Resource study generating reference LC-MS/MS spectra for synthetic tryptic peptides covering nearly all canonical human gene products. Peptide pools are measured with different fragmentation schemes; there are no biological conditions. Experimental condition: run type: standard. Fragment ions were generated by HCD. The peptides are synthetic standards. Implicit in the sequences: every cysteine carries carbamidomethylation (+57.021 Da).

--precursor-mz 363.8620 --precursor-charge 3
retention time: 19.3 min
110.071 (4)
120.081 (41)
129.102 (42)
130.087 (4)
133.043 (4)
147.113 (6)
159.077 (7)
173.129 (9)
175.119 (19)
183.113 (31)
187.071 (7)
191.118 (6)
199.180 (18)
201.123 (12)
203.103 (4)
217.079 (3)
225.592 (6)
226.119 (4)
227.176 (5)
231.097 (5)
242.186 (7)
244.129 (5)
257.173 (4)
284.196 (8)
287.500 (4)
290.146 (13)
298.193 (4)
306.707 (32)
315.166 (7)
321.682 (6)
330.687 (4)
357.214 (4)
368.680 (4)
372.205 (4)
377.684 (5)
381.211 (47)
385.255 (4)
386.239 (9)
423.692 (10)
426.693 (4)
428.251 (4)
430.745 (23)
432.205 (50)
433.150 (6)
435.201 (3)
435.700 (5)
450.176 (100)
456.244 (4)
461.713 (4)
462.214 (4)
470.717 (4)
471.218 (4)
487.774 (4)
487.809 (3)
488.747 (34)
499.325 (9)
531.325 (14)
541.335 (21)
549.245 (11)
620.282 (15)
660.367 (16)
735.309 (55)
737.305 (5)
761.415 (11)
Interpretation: LLKDAVCDR
Reliability: almost certain, 99%
Mods: only the fixed ones
Elemental formula: C45H80N14O15S
Calculated mass: 1088.5648 Da
Precursor mass error: -0.6 ppm
Neutral mass: 1088.564 Da
Interpreted peaks: immonium C(cam) at 133.04; int. DA-CO at 159.08; y_1 at 175.12; int. DA at 187.07; a_2 at 199.18; y_3-NH3^2 at 217.08; y_3^2 at 225.59; b_2 at 227.18; int. LK at 242.19; int. KD at 244.13; y_2 at 290.15; int. KDA at 315.17; int. LKD at 357.21; y_7-NH3^2 at 423.69; int. LKDA at 428.25; y_7^2 at 432.21; y_3-NH3 at 433.15; y_3 at 450.18; y_8^2 at 488.75; b_5 at 541.34; y_4 at 549.25; y_5 at 620.28; y_6 at 735.31